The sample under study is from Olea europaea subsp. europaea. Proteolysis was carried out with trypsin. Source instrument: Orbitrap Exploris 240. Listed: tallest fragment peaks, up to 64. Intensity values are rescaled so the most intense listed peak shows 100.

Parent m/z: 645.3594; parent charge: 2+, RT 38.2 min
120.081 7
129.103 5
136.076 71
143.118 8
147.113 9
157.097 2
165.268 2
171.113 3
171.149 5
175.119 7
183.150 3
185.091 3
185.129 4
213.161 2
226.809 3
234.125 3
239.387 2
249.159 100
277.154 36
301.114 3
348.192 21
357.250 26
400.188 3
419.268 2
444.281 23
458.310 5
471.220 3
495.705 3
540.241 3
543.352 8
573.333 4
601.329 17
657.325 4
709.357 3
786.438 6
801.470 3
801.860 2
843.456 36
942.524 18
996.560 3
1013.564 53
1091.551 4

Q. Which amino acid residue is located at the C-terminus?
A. It is lysine (K).

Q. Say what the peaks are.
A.
147.113 → y1 +K
357.250 → y3 +PL
444.281 → y4 +S
543.352 → y5 +V
786.438 → y7 +NE
843.456 → y8 +G
942.524 → y9 +V
1013.564 → y10 +A
277.154 → b2 +YI
348.192 → b3 +A
129.103 → y1-H2O
249.159 → a2
143.118 → int(AV-CO)
157.097 → int(VG)
171.113 → int(AV)
185.091 → int(SP)
185.129 → int(IA)
301.114 → int(GNE)
136.076 → Y immonium

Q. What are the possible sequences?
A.
- YIAVGNEVSPLK | 99%

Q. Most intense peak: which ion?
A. The ion a2 accounts for m/z 249.159: the first 2 residues (YI), charge 1+, minus CO.